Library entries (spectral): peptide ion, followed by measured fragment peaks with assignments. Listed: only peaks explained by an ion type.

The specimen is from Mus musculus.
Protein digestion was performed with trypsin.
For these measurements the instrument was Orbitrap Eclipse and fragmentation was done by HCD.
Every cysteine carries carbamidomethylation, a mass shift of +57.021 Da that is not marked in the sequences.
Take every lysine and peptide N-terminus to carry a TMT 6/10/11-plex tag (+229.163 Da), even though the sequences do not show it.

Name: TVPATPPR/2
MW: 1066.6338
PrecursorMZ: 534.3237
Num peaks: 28
112.087 5 imm. R-NH3
158.092 9 y1-NH3
175.119 34 y1
230.170 100 tag ion
252.134 9 int(PAT-H2O)
255.145 35 y2-NH3
270.145 9 int(PAT)
272.172 6 y2
303.223 21 a1
331.218 62 b1
351.214 3 y3-H2O
352.198 66 y3-NH3
369.224 24 y3
402.291 21 a2
412.276 8 b2-H2O
430.286 69 b2
470.271 6 y4
525.318 4 parent-H2O++
527.339 3 b3
541.309 4 y5
570.381 10 a4
598.376 35 b4
621.335 5 y6-NH3
638.362 39 y6
671.429 9 a5
681.413 13 b5-H2O
699.423 23 b5
737.430 11 y7
Confidence: high

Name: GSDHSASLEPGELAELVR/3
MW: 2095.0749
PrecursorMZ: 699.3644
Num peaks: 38
110.071 98 imm. H
155.081 10 int(PG)
158.092 8 y1-NH3
159.076 6 int(SA)
173.128 7 int(SL-CO)
175.119 38 y1
187.071 7 int(GE)
201.087 5 int(AE)
201.123 6 int(SL)
230.170 84 tag ion
243.134 6 int(LE)
284.124 27 int(EPG)
313.658 54 b4++
314.171 6 int(ELA)
348.169 58 b5-H2O++
357.174 50 b5++
383.687 30 b6-H2O++
387.271 12 y3
392.693 26 b6++
397.208 12 int(LEPG)
427.203 71 b7-H2O++
436.208 30 b7++
468.246 5 int(PGELA)
483.745 6 b8-H2O++
489.250 100 b3
516.313 13 y4
587.351 13 y5
597.287 8 int(PGELAE)
598.314 6 a4
626.309 19 b4
713.341 8 b5
784.378 6 b6
871.409 8 b7
886.497 24 y8
983.549 84 y9
1094.579 5 y10-H2O
1112.592 7 y10
1113.596 8 y10 M+1
Confidence: high

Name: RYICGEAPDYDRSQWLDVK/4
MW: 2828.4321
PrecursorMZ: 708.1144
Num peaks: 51
133.043 12 imm. C(cam)
136.076 21 imm. Y
159.092 50 imm. W
185.092 7 int(PD-CO)
187.071 6 int(GE)
193.639 14 b1++
213.087 18 int(PD)
230.170 73 tag ion
275.171 7 b2++
347.102 9 int(CGE)
376.276 64 y1
386.271 11 b1
411.728 8 b4++
440.239 7 b5++
475.344 100 y2
491.177 9 int(PDYD)
504.760 77 b6++
532.308 35 b2-NH3
540.279 27 b7++
590.371 63 y3
630.867 21 y8++
645.392 36 b3-NH3
646.318 54 b9++
662.419 6 b3
703.455 34 y4
769.911 35 y10++
785.364 21 b11++
805.422 12 b4-NH3
827.424 13 y11++
827.926 15 y11++ M+1
854.901 8 b12-NH3++
855.402 11 b12-NH3++ M+1
862.443 19 b5-NH3
875.951 38 y12++
879.470 7 b5
889.533 17 y5
898.420 6 b13-NH3++
911.469 15 y13++
962.445 9 b14-NH3++
980.517 20 a6
991.485 23 b6-NH3
1008.512 42 b6
1051.554 17 a7
1062.523 11 b7-NH3
1079.549 20 b7
1104.620 8 y7
1169.543 8 b17-NH3++
1178.053 20 b17++
1178.555 41 b17++ M+1
1291.628 19 b9
1569.719 7 b11
Confidence: high

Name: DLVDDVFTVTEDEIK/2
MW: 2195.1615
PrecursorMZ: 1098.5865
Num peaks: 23
120.081 22 imm. F
230.170 100 tag ion
317.202 7 a1
330.129 5 int(VDD)
345.197 49 b1
376.276 58 y1
430.286 14 a2
458.281 25 b2
489.359 17 y2
529.354 5 a3
557.349 11 b3
600.390 5 y3-H2O
618.402 11 y3
672.376 22 b4
787.403 43 b5
862.471 4 y5
886.471 11 b6
1033.538 6 b7
1062.585 3 y7
1116.574 6 b8-H2O
1134.588 4 b8
1310.704 4 y9
1409.781 3 y10
Confidence: high

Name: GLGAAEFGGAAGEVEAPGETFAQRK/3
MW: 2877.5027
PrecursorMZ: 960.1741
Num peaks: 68
120.081 35 imm. F
155.081 8 int(PG)
186.087 4 int(GGA)
187.071 10 int(GE)
200.103 6 int(AQ)
201.087 6 int(AE)
201.123 4 int(EV-CO)
205.097 6 int(FG)
229.118 7 int(EV)
230.170 55 tag ion
231.113 4 int(TF-H2O)
249.123 3 int(TF)
257.124 4 int(GGAA)
258.108 8 int(AGE)
259.197 6 a1
262.119 13 int(FGG)
284.124 13 int(PGE)
286.140 3 int(GEV)
287.192 24 b1
329.146 3 int(GAAE)
333.156 3 int(FGGA)
357.177 3 int(AGEV)
372.281 17 a2
376.276 22 y1
385.172 6 int(PGET)
400.276 18 b2
457.297 29 b3
490.298 3 y6++
500.340 21 a4
515.350 7 y2-NH3
528.334 50 b4
532.377 3 y2
571.377 10 a5
599.372 50 b5
603.278 3 int(PGETFA)
631.857 11 y9++
643.409 7 y3-NH3
667.375 5 y10++
700.419 16 a6
714.446 10 y4-NH3
728.414 100 b6
731.473 4 y4
847.488 7 a7
861.515 5 y5-NH3
875.482 16 b7
878.541 4 y5
932.504 14 b8
962.560 5 y6-NH3
971.515 3 b9-H2O
979.588 9 y6
989.525 30 b9
1032.567 9 a10
1060.562 16 b10
1131.600 8 b11
1148.627 4 y8-NH3
1165.653 6 y8
1188.620 6 b12
1245.680 13 y9-NH3
1262.705 32 y9
1289.669 4 a13
1316.719 5 y10-NH3
1317.665 8 b13
1333.742 13 y10
1444.773 3 y11-H2O
1445.769 3 y11-NH3
1462.784 8 y11
1561.850 4 y12
1562.854 4 y12 M+1
Confidence: high